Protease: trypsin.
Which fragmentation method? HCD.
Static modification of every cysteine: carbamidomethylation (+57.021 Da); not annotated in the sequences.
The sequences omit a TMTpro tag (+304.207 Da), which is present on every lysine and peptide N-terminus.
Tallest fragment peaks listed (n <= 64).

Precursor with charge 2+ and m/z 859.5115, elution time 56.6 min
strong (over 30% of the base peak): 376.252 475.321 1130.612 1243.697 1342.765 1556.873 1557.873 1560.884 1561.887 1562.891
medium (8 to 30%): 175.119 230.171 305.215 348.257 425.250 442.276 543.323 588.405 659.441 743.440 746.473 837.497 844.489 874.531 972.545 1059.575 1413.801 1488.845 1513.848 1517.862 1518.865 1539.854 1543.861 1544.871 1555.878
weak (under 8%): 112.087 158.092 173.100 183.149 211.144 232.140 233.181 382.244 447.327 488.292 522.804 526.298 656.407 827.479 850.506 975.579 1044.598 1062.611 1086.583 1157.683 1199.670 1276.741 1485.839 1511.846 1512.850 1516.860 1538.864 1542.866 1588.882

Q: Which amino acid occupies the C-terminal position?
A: R, that is, arginine.

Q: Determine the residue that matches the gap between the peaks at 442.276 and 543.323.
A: The gap equals 101.047 and corresponds to threonine (T), which has a residue mass of 101.048.

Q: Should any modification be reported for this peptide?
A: None.

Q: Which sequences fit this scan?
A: AVLASQTSLTPLGR
Chance of being right: 99%
Also possible: n/a

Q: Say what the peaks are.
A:
  112.087 imm R-NH3
  158.092 y1-NH3+
  175.119 y1+
  183.149 int. PL-CO
  211.144 int. PL
  232.140 y2+
  305.215 whole tag
  348.257 a1+
  376.252 b1+
  425.250 y4-NH3+
  442.276 y4+
  447.327 a2+
  475.321 b2+
  526.298 y5-NH3+
  543.323 y5+
  588.405 b3+
  656.407 y6+
  659.441 b4+
  743.440 y7+
  746.473 b5+
  844.489 y8+
  850.506 precursor-H2O++
  874.531 b6+
  972.545 y9+
  975.579 b7+
  1044.598 b8-H2O+
  1059.575 y10+
  1062.611 b8+
  1130.612 y11+
  1157.683 b9-H2O+
  1243.697 y12+
  1276.741 b10+
  1342.765 y13+